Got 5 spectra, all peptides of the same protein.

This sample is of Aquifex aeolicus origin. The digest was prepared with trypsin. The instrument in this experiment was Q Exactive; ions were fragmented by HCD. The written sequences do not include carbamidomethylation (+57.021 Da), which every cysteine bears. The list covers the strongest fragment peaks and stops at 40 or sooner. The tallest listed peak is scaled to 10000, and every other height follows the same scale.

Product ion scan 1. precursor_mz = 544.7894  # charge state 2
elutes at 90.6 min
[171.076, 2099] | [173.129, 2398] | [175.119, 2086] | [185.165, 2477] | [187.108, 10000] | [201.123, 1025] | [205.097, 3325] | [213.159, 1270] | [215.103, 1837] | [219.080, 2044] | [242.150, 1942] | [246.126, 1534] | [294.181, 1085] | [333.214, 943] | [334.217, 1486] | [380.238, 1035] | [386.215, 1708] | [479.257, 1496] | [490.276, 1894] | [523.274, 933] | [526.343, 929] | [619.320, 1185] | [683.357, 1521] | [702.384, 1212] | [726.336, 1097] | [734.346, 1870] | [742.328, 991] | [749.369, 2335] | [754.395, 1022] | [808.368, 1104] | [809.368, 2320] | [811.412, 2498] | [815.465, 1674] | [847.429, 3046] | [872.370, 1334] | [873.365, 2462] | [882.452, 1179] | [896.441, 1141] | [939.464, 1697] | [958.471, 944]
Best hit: IQIDEPAFR
Conf.: very high
Interpreted peaks: {"y1": 175.119, "y4": 490.276, "y5": 619.320, "y6": 734.346, "y7": 847.429, "b2": 242.150, "y8-NH3": 958.471}

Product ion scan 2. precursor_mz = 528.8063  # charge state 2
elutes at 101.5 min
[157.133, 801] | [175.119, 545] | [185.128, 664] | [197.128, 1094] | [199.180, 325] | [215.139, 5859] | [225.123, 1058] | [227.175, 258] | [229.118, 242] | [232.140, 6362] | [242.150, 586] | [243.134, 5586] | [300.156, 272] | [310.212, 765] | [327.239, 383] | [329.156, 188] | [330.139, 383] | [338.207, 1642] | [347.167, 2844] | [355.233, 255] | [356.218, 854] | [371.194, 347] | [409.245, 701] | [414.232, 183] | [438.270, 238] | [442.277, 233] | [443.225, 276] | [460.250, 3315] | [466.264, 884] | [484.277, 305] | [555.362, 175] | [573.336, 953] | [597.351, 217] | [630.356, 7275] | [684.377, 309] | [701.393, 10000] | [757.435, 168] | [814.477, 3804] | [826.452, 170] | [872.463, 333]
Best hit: ELIAGIIN[Deamidated]GR
Conf.: very high
Interpreted peaks: {"y1": 175.119, "y2": 232.140, "y3": 347.167, "y4": 460.250, "y5": 573.336, "y6": 630.356, "y7": 701.393, "y8": 814.477, "b2": 243.134, "b3": 356.218, "b5": 484.277, "y3-H2O": 329.156, "y3-NH3": 330.139, "y4-NH3": 443.225, "b2-H2O": 225.123, "b3-H2O": 338.207, "b4-H2O": 409.245, "b5-H2O": 466.264, "a2": 215.139, "int IA-CO": 157.133, "int IA": 185.128, "int LI-CO": 199.180, "int LI": 227.175, "int IN[Deamidated]": 229.118, "int IAG": 242.150, "int LIAG": 355.233}

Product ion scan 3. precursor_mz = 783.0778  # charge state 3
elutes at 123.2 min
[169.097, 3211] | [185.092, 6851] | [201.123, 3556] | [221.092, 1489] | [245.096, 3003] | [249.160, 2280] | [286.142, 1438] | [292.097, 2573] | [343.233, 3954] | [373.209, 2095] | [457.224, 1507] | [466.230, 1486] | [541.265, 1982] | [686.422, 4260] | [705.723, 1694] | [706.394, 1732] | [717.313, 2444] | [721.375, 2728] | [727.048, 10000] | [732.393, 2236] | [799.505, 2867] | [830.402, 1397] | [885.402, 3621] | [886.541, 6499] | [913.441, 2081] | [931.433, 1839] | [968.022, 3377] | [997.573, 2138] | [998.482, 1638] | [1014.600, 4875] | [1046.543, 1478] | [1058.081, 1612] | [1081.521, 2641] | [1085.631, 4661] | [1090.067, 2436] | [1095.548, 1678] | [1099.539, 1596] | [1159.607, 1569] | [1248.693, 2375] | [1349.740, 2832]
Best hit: PAPM[Oxidation]TLEEITYAQSLTNKPVK
Conf.: very high
Interpreted peaks: {"y3": 343.233, "y6": 686.422, "y7": 799.505, "y8": 886.541, "y9": 1014.600, "y10": 1085.631, "y11": 1248.693, "y12": 1349.740, "y17^2": 968.022, "y19^2": 1090.067, "y19^3": 727.048, "b2": 169.097, "b8": 885.402, "b9": 998.482, "b10": 1099.539, "y9-NH3": 997.573, "b10-H2O": 1081.521, "int SL": 201.123, "int PM[Oxidation]": 245.096, "int PM[Oxidation]TLEE": 717.313}

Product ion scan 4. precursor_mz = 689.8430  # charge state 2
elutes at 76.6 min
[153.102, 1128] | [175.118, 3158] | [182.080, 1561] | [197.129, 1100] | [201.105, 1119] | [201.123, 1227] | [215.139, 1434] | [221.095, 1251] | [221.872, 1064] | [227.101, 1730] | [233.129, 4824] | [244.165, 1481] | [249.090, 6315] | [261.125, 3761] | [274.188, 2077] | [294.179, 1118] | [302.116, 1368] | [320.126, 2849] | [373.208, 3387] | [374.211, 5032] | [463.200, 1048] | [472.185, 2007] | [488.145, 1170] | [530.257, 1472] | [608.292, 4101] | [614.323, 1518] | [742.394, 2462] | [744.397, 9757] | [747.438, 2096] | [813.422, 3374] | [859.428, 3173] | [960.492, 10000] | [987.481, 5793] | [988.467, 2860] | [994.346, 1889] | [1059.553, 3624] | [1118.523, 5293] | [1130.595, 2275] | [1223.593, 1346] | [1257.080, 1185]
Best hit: M[Oxidation]TAVFAQNPEVR
Conf.: very high
Interpreted peaks: {"y1": 175.118, "y2": 274.188, "y5": 614.323, "y6": 742.394, "y7": 813.422, "y8": 960.492, "y9": 1059.553, "y10": 1130.595, "b2": 249.090, "b3": 320.126, "b3-H2O": 302.116, "a2": 221.095}

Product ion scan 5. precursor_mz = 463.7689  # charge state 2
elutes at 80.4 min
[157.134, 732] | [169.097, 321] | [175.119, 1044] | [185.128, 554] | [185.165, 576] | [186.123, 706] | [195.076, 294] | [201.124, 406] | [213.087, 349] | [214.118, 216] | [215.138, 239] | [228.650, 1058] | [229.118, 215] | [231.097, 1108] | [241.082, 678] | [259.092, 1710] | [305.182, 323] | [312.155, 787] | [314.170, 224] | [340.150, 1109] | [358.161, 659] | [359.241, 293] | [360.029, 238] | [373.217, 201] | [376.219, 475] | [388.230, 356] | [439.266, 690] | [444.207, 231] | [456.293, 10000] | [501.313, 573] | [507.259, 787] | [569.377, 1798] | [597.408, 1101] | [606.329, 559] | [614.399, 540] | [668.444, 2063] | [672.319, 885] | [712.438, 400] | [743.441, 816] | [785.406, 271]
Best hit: EEVIPALR
Conf.: very high
Interpreted peaks: {"y1": 175.119, "y3": 359.241, "y4": 456.293, "y4^2": 228.650, "y5": 569.377, "y6": 668.444, "b2": 259.092, "b3": 358.161, "y4-NH3": 439.266, "b2-H2O": 241.082, "b3-H2O": 340.150, "a2": 231.097, "int AL-CO": 157.134, "int PA": 169.097, "int AL": 185.128, "int EV-CO": 201.124, "int EV": 229.118}

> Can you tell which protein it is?
5-methyltetrahydropteroyltriglutamate--homocysteine methyltransferase (metE, O67606).

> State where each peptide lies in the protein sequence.
ELIAGIINGR (289-298), MTAVFAQNPEVR (385-396), PAPMTLEEITYAQSLTNKPVK (532-552), IQIDEPAFR (599-607), EEVIPALR (737-744).

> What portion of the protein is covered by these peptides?
That is 60 of 761 residues, so 8%.